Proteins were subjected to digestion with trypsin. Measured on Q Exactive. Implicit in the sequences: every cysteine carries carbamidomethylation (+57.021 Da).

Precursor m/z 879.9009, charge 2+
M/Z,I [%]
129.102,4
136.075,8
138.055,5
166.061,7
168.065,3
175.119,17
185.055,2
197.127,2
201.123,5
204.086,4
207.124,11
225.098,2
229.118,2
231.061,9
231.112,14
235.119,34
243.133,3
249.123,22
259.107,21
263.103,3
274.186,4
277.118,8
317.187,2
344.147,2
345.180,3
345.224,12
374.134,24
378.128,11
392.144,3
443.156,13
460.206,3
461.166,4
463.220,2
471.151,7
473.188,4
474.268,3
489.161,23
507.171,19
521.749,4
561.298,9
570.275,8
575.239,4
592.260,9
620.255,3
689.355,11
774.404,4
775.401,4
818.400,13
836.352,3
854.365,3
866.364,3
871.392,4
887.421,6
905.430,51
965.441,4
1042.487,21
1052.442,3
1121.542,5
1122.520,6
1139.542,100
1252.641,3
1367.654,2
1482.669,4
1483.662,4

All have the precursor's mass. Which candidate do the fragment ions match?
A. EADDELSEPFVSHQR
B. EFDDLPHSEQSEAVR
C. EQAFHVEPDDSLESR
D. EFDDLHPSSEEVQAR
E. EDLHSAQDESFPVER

The answer is B. b and y ions that find a matching peak: 1 for A, 19 for B, 1 for C, 13 for D and 1 for E.

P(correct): 0.99
Peak annotations: 175.119 -> y(1), 201.123 -> int(DL-28), 207.124 -> int(PH-28), 225.098 -> int(HS), 229.118 -> int(DL), 231.061 -> int(DD), 235.119 -> int(PH), 249.123 -> a(2), 259.107 -> b(2)-18, 263.103 -> int(FD), 274.186 -> y(2), 277.118 -> b(2), 344.147 -> int(DDL), 345.224 -> y(3), 374.134 -> b(3)-18, 378.128 -> int(FDD), 392.144 -> b(3), 474.268 -> y(4), 489.161 -> b(4)-18, 507.171 -> b(4), 521.749 -> y(9)^2, 561.298 -> y(5), 570.275 -> y(10)^2, 592.260 -> a(5), 620.255 -> b(5), 689.355 -> y(6), 818.400 -> y(7), 836.352 -> b(7)-18, 854.365 -> b(7), 871.392 -> p-17^2, 887.421 -> y(8)-18, 905.430 -> y(8), 1042.487 -> y(9), 1121.542 -> y(10)-18, 1122.520 -> y(10)-17, 1139.542 -> y(10), 1367.654 -> y(12), 1482.669 -> y(13), 1483.662 -> y(13) isotope